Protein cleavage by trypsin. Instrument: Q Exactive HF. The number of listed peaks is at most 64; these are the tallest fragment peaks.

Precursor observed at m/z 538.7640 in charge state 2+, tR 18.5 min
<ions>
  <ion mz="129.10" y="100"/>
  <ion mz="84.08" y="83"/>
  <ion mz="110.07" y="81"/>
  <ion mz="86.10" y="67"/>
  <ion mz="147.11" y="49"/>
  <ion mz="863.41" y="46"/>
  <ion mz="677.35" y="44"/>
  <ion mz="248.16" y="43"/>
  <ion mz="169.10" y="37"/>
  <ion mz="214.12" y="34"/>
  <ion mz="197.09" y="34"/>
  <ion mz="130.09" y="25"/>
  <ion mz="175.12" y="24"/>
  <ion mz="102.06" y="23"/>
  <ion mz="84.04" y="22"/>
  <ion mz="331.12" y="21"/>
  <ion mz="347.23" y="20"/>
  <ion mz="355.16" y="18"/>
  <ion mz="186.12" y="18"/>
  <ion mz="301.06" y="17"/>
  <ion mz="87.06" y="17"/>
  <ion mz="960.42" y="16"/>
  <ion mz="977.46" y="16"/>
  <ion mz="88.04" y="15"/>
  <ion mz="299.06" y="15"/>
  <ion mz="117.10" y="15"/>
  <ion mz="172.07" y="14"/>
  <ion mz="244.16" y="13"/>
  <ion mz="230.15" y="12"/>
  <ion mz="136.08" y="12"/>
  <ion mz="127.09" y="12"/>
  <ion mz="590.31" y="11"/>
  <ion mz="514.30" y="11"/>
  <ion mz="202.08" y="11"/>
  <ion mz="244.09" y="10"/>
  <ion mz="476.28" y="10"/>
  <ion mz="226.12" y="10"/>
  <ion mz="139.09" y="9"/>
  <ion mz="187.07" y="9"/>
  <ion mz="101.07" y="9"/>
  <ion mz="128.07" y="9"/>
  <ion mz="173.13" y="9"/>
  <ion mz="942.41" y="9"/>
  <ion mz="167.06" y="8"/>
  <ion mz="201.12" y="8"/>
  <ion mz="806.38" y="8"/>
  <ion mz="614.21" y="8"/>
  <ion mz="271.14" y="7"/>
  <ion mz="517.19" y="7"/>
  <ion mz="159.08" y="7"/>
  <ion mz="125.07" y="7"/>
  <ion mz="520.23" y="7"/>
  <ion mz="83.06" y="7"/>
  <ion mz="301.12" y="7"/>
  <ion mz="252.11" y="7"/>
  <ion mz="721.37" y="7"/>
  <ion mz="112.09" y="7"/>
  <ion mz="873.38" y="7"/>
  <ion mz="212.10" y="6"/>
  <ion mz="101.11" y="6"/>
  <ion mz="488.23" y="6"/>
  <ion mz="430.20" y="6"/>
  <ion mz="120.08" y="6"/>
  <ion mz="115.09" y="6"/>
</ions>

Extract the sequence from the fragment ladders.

A precursor at m/z 538.7640 with charge 2+ means a neutral mass of 1075.513 Da.

From the C-terminus, the y series, with water plus one proton (19.018) as its origin:
y1 147.11: +128.09 = K
y2 248.16: +101.05 = T
y3 347.23: +99.07 = V
y4 476.28: +129.05 = E
y5 590.31: +114.03 = N
y6 677.35: +87.04 = S
y7 806.38: +129.03 = E
y8 863.41: +57.03 = G
y9 977.46: +114.05 = N
Going from the last y ion to the whole peptide (MH+): 99.06 = V

b series, N-terminal residue first, counted from a proton (1.007):
b2 214.12: +213.11 = a gap that could be G + R, or N + V
b3 271.14: +57.02 = G

VNGESNEVTK, calculated mass 1075.515 Da, is the peptide that was matched.

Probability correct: 0.99
Fragment ions: Imm-E-H2O = 84.04 | Imm-K-NH3 = 84.08 | Imm-N = 87.06 | Imm-K = 101.11 | Imm-E = 102.06 | y1-H2O+ = 129.10 | y1-NH3+ = 130.09 | y1+ = 147.11 | a2+ = 186.12 | b2-NH3+ = 197.09 | b2+ = 214.12 | y2-H2O+ = 230.15 | y2+ = 248.16 | b3+ = 271.14 | internal-NGE = 301.12 | internal-ESN = 331.12 | y3+ = 347.23 | y4+ = 476.28 | y5+ = 590.31 | y6+ = 677.35 | y7+ = 806.38 | y8+ = 863.41 | y9-NH3+ = 960.42 | y9+ = 977.46